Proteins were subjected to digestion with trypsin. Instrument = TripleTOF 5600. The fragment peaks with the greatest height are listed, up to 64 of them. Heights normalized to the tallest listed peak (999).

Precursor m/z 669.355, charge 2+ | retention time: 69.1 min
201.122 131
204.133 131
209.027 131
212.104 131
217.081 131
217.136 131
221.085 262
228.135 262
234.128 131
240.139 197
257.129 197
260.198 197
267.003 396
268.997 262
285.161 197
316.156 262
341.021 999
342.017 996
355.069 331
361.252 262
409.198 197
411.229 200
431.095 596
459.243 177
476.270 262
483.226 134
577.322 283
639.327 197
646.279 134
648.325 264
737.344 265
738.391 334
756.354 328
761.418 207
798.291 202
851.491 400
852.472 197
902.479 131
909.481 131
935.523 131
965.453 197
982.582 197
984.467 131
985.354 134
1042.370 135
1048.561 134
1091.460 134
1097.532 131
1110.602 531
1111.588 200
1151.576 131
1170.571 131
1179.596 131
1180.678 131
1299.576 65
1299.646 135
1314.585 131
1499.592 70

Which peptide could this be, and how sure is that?
GAVGAMLVYDITK (confidence 90%)

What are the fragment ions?
1110.602 [y10], 851.491 [y7], 738.391 [y6], 228.135 [b3], 476.270 [y4], 285.161 [b4], 639.327 [y5], 459.243 [y4-NH3]

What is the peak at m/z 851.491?
The signal at m/z 851.491 corresponds to y7, namely the last 7 residues (LVYDITK), charge 1+.

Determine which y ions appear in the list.
y4, y5, y6, y7 and y10.

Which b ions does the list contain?
b3 and b4.